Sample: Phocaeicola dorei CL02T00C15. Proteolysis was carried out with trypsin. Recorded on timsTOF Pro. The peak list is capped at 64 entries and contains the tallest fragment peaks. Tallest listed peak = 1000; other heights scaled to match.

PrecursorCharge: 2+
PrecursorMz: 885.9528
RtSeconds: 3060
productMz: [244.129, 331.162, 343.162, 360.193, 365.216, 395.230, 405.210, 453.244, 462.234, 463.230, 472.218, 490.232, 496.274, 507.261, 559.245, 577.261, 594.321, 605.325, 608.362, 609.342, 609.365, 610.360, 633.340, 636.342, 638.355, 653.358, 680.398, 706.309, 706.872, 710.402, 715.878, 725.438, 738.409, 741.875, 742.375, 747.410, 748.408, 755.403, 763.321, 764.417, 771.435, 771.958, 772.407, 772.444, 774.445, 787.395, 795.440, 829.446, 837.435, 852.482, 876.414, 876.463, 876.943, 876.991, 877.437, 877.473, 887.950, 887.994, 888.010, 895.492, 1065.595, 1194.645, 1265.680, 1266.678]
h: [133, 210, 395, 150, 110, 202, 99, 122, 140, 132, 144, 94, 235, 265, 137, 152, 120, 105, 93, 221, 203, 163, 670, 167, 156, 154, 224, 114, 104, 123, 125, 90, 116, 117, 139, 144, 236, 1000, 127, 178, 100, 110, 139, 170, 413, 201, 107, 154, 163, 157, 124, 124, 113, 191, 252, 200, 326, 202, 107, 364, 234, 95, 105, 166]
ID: ENVFSEGITNAITFTK
P(correct): 99%
Modifications: none; Molecular formula: C79H123N19O27; Calculated monoisotopic mass: 1769.8836 Da; Mass error: +4.2 ppm; Intensity explained: 40%; Backbone bonds with an ion: 11 of 15; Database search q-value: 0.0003; Observed mass: 1769.891 Da; Residues the ladder does not order: E1-N2, T9-N10, F14-K16
Interpreted peaks: 755.403 y_14-H2O^2, 343.162 b_3, 895.492 y_8, 877.437 parent-NH3^2, 496.274 y_4, 1065.595 y_10, 680.398 y_6, 609.365 y_5, 395.230 y_3, 877.473 y_8-H2O, 764.417 y_14^2, 577.261 b_5, 472.218 b_4-H2O, 462.234 a_4, 559.245 b_5-H2O, 763.321 b_7, 876.414 b_8, 706.309 b_6, 876.943 parent-H2O^2, 1194.645 y_11, 490.232 b_4